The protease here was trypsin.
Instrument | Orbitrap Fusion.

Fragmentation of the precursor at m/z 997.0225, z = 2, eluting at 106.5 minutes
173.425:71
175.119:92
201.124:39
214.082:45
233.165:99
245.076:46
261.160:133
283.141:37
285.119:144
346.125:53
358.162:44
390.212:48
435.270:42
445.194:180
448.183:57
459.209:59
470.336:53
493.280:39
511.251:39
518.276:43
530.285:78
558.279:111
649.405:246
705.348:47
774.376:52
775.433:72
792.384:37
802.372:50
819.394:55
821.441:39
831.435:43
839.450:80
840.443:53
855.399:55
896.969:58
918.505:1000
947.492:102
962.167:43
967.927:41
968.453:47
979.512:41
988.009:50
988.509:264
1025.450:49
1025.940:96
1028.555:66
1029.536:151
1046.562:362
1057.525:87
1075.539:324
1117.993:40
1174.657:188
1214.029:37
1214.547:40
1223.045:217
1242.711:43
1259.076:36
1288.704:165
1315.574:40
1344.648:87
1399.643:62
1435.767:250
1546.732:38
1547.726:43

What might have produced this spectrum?
1) VTDEIFNKQPGDTLFLR (secure, 99%)

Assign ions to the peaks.
175.119 (y1+) | 201.124 (b2+) | 233.165 (IF-CO internal) | 245.076 (DE internal) | 261.160 (IF internal) | 283.141 (QPG internal) | 346.125 (TDE internal) | 358.162 (DEI internal) | 390.212 (FNK internal) | 435.270 (y3+) | 445.194 (b4+) | 459.209 (TDEI internal) | 518.276 (FNKQ internal) | 530.285 (a5+) | 558.279 (b5+) | 649.405 (y5+) | 705.348 (b6+) | 802.372 (b7-NH3+) | 819.394 (b7+) | 821.441 (y7+) | 839.450 (y14++) | 896.969 (y15++) | 918.505 (y8+) | 947.492 (b8+) | 988.009 (prec-H2O++) | 988.509 (prec-NH3++) | 1028.555 (y9-H2O+) | 1029.536 (y9-NH3+) | 1046.562 (y9+) | 1057.525 (b9-H2O+) | 1075.539 (b9+) | 1174.657 (y10+) | 1288.704 (y11+) | 1344.648 (b12+) | 1435.767 (y12+)

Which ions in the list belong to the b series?
b2, b4, b5, b6, b7, b8, b9 and b12.